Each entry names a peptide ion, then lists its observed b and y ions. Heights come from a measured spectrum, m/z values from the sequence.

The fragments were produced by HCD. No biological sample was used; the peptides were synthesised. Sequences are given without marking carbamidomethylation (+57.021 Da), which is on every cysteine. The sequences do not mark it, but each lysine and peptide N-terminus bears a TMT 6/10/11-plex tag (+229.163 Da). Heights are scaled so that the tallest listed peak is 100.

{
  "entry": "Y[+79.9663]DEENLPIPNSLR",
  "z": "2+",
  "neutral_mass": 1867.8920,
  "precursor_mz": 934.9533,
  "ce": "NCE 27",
  "mzs": [175.119,288.203,375.235,473.200,586.331,588.227,717.269,796.468,846.312,909.552,960.355,1023.595,1073.439,1152.637,1281.680,1283.576],
  "intensities": [30,6,11,9,100,51,14,63,17,12,22,16,59,10,22,58],
  "ann": ["y1","y2","y3","b1","y5","b2","b3","y7","b4","y8","b5","y9","b6","y10","y11","b8"]
}

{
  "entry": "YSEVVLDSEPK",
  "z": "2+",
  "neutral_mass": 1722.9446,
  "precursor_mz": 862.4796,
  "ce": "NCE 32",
  "mzs": [376.276,393.234,473.328,480.266,602.371,609.308,689.403,708.377,804.430,807.445,917.514,920.529,1016.583,1035.556,1115.651,1122.588,1244.694,1251.631,1331.726],
  "intensities": [16,19,100,10,5,36,41,39,15,33,20,14,16,43,8,10,3,26,9],
  "ann": ["y1","b1","y2","b2","y3","b3","y4","b4","y5","b5","y6","b6","y7","b7","y8","b8","y9","b9","y10"]
}

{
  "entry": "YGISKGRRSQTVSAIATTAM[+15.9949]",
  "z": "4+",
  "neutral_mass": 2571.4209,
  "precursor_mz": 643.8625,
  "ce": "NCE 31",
  "mzs": [166.053,237.090,338.138,439.186,627.035,650.371,650.714,688.409,712.088,745.771,779.453,803.132,975.568,1032.110,1067.629,1118.152],
  "intensities": [100,44,7,2,1,3,12,34,56,38,43,31,2,2,3,1],
  "ann": ["y1","y2","y3","y4","b13^3","b4","b14^3","b15^3","b16^3","b17^3","b18^3","b19^3","b14^2","b15^2","b16^2","b17^2"]
}

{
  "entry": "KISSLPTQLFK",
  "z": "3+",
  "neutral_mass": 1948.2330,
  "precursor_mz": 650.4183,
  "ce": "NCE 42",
  "mzs": [262.176,294.218,350.760,376.276,394.276,437.792,481.797,494.334,523.344,542.860,587.428,593.384,636.428,657.413,700.512,713.955,764.487,787.544,865.534,874.576,962.587,987.660,1185.761],
  "intensities": [2,11,11,89,43,100,3,53,83,6,19,18,46,12,7,3,16,12,15,29,27,18,3],
  "ann": ["y2^2","b1^2","b2^2","y1","b3^2","b4^2","y6^2","b5^2","y2","b6^2","b1","b7^2","y3","b8^2","b2","b9^2","y4","b3","y5","b4","y6","b5","b7"]
}

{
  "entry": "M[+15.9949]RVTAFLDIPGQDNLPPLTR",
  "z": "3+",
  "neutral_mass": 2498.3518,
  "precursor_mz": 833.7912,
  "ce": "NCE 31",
  "mzs": [175.119,276.167,292.182,476.268,486.303,532.810,533.307,583.356,590.323,604.325,646.865,660.867,695.392,696.440,723.902,733.423,787.932,804.460,810.483,845.445,902.467,925.510,951.528,959.009,1053.569,1062.084,1064.612,1110.590,1112.604,1179.639,1207.643,1292.723,1320.727,1435.754],
  "intensities": [5,3,5,3,7,4,3,52,100,60,41,4,5,6,2,1,4,1,18,6,9,13,2,11,4,1,2,17,3,26,76,21,16,3],
  "ann": ["y1","y2","y5^2","b6^2","y4","b7^2","b2","y5","b8^2","y11^2","b9^2","y12^2","b10^2","y6","b11^2","b4","b12^2","b5","y7","b13^2","b14^2","y8","b6","b15^2","y9","y19^2","b7","y10","b18^2","b8","y11","b9","y12","y13"]
}

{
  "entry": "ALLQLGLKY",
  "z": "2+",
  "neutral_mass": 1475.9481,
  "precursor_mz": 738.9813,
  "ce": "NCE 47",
  "mzs": [301.207,414.291,527.375,539.339,652.423,655.434,709.445,768.518,822.529,825.540,938.624,950.587,1063.671],
  "intensities": [100,84,51,19,6,49,21,9,12,18,3,4,2],
  "ann": ["b1","b2","b3","y2","y3","b4","y4","b5","y5","b6","b7","y6","y7"]
}

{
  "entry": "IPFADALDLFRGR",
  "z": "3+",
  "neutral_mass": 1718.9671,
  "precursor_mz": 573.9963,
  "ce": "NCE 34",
  "mzs": [175.119,232.140,268.159,324.701,343.254,382.214,388.242,438.756,440.307,474.275,531.788,535.310,567.307,587.375,640.841,648.394,658.413,689.367,744.924,763.421,773.440,844.477,876.505,947.542,957.561,1062.569,1072.588,1133.606],
  "intensities": [6,7,2,63,54,5,1,4,1,79,3,3,3,14,6,11,8,100,2,7,47,18,2,3,2,2,14,2],
  "ann": ["y1","y2","y4^2","y5^2","b1","y6^2","y3","y7^2","b2","y8^2","y9^2","y4","y10^2","b3","y11^2","y5","b4","y12^2","b11^2","y6","b5","b6","y7","y8","b7","y9","b8","y10"]
}

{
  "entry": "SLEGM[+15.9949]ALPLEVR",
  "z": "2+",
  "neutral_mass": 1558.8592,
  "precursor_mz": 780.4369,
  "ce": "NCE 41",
  "mzs": [175.119,274.187,317.202,403.230,430.286,516.314,559.329,613.367,616.350,726.451,763.386,797.488,834.423,947.507],
  "intensities": [71,100,58,5,30,3,33,31,34,14,11,30,15,5],
  "ann": ["y1","y2","b1","y3","b2","y4","b3","y5","b4","y6","b5","y7","b6","b7"]
}